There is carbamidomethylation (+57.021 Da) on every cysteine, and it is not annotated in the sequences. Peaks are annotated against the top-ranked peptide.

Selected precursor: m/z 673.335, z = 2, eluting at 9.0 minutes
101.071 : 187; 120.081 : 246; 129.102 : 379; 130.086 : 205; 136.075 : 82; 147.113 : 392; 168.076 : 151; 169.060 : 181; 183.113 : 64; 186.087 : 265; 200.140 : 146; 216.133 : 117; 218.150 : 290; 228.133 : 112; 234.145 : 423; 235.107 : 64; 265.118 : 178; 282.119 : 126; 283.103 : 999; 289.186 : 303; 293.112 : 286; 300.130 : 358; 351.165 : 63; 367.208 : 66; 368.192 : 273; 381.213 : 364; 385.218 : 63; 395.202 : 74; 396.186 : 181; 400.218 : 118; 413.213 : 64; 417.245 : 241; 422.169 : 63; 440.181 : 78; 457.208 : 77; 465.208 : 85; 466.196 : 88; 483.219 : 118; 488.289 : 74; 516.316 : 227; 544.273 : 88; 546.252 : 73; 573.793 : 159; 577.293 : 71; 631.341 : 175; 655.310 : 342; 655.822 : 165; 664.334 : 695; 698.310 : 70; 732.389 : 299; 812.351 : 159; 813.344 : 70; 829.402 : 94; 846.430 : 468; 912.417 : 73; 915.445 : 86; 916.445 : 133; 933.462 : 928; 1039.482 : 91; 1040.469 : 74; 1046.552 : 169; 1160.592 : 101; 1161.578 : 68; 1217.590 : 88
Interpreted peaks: 283.103 is b3-NH3, 933.462 is y9, 664.334 is parent-H2O^2, 846.430 is y8, 147.113 is y1, 129.102 is y1-H2O, 300.130 is b3, 289.186 is y3, 732.389 is y7, 218.150 is y2, 186.087 is b2, 417.245 is y4, 516.316 is y5, 130.086 is y1-NH3, 101.071 is a1, 169.060 is b2-NH3, 396.186 is b4-NH3, 631.341 is y6, 1046.552 is y10, 812.351 is b8-H2O, 168.076 is b2-H2O, 200.140 is y2-H2O, 282.119 is b3-H2O, 400.218 is y4-NH3, 483.219 is b5-NH3, 228.133 is int. NL, 1160.592 is y11, 829.402 is y8-NH3, 1039.482 is b10-H2O, 915.445 is y9-H2O, 1040.469 is b10-NH3, 395.202 is b4-H2O, 698.310 is b7-NH3, 813.344 is b8-NH3, 413.213 is b4, 385.218 is a4
ID: QGNLSNTDVQAAK
Assignment confidence: near certain
Modified residues: none; Monoisotopic mass: 1344.6634 Da; Cleavages seen: 11 of 12; Protein: Cytochrome b-c1 complex subunit 2, mitochondrial (UQCRC2, P22695); Location: 363-375; Precursor neutral mass: 1344.655 Da

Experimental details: Material from Homo sapiens was analysed. Sample details: method: Q Exactive, LC-MS/MS. Precursor fragmentation: HCD.